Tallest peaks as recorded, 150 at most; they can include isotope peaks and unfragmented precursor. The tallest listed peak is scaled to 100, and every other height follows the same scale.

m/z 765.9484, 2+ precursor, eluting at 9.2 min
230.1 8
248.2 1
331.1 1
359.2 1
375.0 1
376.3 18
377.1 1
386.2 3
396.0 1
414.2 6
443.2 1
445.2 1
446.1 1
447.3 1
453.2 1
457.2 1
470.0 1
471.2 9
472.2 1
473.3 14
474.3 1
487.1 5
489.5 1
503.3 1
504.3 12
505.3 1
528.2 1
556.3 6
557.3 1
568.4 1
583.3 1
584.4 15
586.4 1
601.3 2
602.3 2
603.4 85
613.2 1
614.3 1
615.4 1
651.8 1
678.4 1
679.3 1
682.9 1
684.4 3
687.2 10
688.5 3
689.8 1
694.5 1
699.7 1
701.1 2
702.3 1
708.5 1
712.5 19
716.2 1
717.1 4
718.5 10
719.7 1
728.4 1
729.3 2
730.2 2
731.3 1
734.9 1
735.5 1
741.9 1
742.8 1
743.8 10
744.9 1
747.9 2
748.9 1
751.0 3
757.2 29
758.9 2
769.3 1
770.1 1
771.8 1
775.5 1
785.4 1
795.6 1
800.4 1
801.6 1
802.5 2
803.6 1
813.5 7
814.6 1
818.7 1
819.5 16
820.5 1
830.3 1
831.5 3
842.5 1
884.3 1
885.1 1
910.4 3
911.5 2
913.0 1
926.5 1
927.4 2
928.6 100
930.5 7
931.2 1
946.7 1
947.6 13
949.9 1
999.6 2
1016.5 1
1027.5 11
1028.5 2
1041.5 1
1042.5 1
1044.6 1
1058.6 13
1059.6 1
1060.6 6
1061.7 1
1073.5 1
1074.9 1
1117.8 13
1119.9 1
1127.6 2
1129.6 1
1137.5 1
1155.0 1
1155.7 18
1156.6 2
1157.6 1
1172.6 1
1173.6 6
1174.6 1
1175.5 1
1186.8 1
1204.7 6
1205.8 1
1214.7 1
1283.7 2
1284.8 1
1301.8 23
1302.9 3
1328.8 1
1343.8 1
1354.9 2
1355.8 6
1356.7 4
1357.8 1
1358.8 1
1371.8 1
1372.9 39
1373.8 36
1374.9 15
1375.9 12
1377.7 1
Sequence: (+229.16)-PSGLQTDVQK(+229.16) (0.99)
Chemical formula: C61[13C]8H117N15[15N]2O21
Calculated monoisotopic mass: 1529.8819 Da
Precursor error: +0.2 ppm
Bonds covered: 9 of 9
Species: Homo sapiens
Order not shown by the fragments: none
Annotated peaks:
928.6  b7
603.4  y3
757.2  precursor-H2O++
712.5  b5
1155.7  b9
376.3  y1
819.5  y5
584.4  b4
947.6  y6
1117.8  y8
504.3  y2
1027.5  b8
718.5  y4
471.2  b3
813.5  b6
930.5  y6-NH3
556.3  a4
1060.6  y7
1204.7  y9
414.2  b2
386.2  a2
910.4  b7-H2O
684.4  a5
1156.6  b9 isotope
1028.5  b8 isotope
472.2  b3 isotope
377.1  y1 isotope
1061.7  y7 isotope
814.6  b6 isotope
1205.8  y9 isotope
820.5  y5 isotope
505.3  y2 isotope

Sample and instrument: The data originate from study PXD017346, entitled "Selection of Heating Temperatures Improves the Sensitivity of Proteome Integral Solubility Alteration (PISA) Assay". Derived from Homo sapiens. Conditions of this sample: material: cell line lysate. The peptides come from proteins digested with trypsin. Data were collected with CID fragmentation on Orbitrap Fusion. Expect fragment mass errors of up to 0.5 m/z.